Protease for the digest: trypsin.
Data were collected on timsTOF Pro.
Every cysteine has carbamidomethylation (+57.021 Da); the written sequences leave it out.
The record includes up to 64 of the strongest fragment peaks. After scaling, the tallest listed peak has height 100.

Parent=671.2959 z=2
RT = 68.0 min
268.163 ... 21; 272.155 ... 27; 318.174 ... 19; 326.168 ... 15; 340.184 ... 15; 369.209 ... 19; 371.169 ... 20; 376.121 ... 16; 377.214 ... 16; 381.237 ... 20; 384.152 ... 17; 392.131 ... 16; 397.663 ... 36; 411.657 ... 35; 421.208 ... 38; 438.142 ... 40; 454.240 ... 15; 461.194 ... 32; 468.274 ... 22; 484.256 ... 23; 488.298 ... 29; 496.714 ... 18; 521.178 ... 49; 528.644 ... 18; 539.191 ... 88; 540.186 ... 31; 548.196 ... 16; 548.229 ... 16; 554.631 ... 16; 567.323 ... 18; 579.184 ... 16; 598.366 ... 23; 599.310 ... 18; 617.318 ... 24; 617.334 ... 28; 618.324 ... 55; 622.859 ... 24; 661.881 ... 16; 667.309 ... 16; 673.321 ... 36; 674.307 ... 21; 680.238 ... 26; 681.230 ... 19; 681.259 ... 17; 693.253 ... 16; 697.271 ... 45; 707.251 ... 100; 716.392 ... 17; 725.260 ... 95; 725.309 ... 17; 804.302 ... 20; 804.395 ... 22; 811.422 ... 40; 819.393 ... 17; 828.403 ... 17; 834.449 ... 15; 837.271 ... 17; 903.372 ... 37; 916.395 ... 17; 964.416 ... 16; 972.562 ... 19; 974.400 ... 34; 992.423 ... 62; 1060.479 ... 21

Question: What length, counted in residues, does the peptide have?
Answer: It contains 11 residues.

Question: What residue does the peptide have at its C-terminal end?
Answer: Methionine, i.e. M.

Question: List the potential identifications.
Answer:
* YCNTWPVAISM (high)

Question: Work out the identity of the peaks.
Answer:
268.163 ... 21 [internal PVA]; 272.155 ... 27 [?]; 318.174 ... 19 [?]; 326.168 ... 15 [?]; 340.184 ... 15 [?]; 369.209 ... 19 [?]; 371.169 ... 20 [?]; 376.121 ... 16 [?]; 377.214 ... 16 [?]; 381.237 ... 20 [?]; 384.152 ... 17 [?]; 392.131 ... 16 [?]; 397.663 ... 36 [?]; 411.657 ... 35 [?]; 421.208 ... 38 [y(4)]; 438.142 ... 40 [b(3)]; 454.240 ... 15 [internal WPVA]; 461.194 ... 32 [?]; 468.274 ... 22 [?]; 484.256 ... 23 [internal TWPV]; 488.298 ... 29 [?]; 496.714 ... 18 [?]; 521.178 ... 49 [b(4)-H2O]; 528.644 ... 18 [?]; 539.191 ... 88 [b(4)]; 540.186 ... 31 [?]; 548.196 ... 16 [?]; 548.229 ... 16 [?]; 554.631 ... 16 [?]; 567.323 ... 18 [?]; 579.184 ... 16 [?]; 598.366 ... 23 [?]; 599.310 ... 18 [y(6)-H2O]; 617.318 ... 24 [?]; 617.334 ... 28 [y(6)]; 618.324 ... 55 [?]; 622.859 ... 24 [?]; 661.881 ... 16 [?]; 667.309 ... 16 [?]; 673.321 ... 36 [?]; 674.307 ... 21 [?]; 680.238 ... 26 [?]; 681.230 ... 19 [?]; 681.259 ... 17 [?]; 693.253 ... 16 [?]; 697.271 ... 45 [a(5)]; 707.251 ... 100 [b(5)-H2O]; 716.392 ... 17 [?]; 725.260 ... 95 [b(5)]; 725.309 ... 17 [?]; 804.302 ... 20 [b(6)-H2O]; 804.395 ... 22 [?]; 811.422 ... 40 [?]; 819.393 ... 17 [?]; 828.403 ... 17 [?]; 834.449 ... 15 [?]; 837.271 ... 17 [?]; 903.372 ... 37 [b(7)-H2O]; 916.395 ... 17 [?]; 964.416 ... 16 [?]; 972.562 ... 19 [?]; 974.400 ... 34 [b(8)-H2O]; 992.423 ... 62 [b(8)]; 1060.479 ... 21 [?]

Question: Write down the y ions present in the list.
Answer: y4 and y6.

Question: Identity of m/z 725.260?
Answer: For m/z 725.260, the assignment is b(5): the first 5 residues (YCNTW), charge 1+.

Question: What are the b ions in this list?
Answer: b3, b4, b5 and b8.